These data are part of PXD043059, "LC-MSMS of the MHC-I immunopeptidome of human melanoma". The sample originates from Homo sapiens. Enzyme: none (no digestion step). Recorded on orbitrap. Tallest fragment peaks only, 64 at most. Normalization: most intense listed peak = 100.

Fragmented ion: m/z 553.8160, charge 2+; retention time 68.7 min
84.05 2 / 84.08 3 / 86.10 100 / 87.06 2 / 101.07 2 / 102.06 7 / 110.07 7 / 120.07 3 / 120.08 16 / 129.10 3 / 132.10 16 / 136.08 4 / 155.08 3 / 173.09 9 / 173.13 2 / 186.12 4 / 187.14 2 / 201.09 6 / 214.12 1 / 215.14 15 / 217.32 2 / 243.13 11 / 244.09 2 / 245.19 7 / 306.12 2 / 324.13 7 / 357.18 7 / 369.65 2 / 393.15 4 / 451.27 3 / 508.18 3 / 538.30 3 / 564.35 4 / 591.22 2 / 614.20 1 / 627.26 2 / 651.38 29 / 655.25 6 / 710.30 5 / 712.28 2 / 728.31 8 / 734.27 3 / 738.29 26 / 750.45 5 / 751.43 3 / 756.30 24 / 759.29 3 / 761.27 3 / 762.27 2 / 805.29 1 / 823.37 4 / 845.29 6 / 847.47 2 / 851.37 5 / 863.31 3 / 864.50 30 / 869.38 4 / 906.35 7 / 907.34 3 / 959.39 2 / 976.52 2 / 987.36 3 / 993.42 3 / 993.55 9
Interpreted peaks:
84.05 Imm-E-H2O
86.10 Imm-L/I
87.06 Imm-N
102.06 Imm-E
132.10 y1
136.08 Imm-Y
186.12 NV-CO internal
214.12 NV internal
215.14 a2
243.13 b2
244.09 EN internal
357.18 b3
451.27 y3
564.35 y4
651.38 y5
750.45 y6
847.47 y7-NH3
864.50 y7
976.52 y8-NH3
993.55 y8
First choice: IENVSIYRI
Probability correct: 99%
Modifications: none | Elemental formula: C50H83N13O15 | Precursor mass error: +3.9 ppm | Intensity explained: 54% | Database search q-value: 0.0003 | Neutral mass: 1105.617 Da | Residues the ladder does not order: Y7-R8